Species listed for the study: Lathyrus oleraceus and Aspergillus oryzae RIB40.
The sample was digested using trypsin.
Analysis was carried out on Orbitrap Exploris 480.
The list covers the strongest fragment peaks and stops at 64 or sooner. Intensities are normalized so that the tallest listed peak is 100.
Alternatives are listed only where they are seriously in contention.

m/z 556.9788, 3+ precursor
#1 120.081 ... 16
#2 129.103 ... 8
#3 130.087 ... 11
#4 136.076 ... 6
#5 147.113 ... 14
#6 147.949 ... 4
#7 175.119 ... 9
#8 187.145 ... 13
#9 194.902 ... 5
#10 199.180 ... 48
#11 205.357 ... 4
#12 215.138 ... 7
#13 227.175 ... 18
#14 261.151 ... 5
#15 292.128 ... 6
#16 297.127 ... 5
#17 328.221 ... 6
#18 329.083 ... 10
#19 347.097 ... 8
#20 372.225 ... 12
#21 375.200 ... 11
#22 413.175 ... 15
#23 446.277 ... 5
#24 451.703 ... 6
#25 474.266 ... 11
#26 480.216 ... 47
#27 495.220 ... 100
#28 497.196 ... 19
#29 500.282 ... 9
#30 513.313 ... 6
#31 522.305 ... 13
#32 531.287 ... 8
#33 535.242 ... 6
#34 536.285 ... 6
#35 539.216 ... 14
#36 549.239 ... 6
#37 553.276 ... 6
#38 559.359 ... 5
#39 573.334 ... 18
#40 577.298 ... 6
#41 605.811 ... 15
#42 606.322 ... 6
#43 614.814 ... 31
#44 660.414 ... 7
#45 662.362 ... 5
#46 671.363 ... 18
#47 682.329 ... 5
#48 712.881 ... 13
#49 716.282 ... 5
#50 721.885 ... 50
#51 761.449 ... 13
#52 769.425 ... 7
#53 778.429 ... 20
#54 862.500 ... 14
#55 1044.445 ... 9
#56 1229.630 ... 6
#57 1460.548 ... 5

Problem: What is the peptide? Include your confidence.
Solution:
1. ILTLGGDHTTTLSALR (prob. 99%)

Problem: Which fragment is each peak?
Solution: y1 (175.12), y4 (446.28), y5 (559.36), y6 (660.41), y7 (761.45), y8 (862.50), y9++ (500.28), y12++ (614.81), y13++ (671.36), y14++ (721.89), y15++ (778.43), b2 (227.18), b3 (328.22), y7-H2O++ (372.23), y11-H2O++ (577.30), y12-H2O++ (605.81), y13-H2O++ (662.36), y14-H2O++ (712.88), y15-H2O++ (769.43), a2 (199.18), int(LT-CO) (187.15), int(LT) (215.14)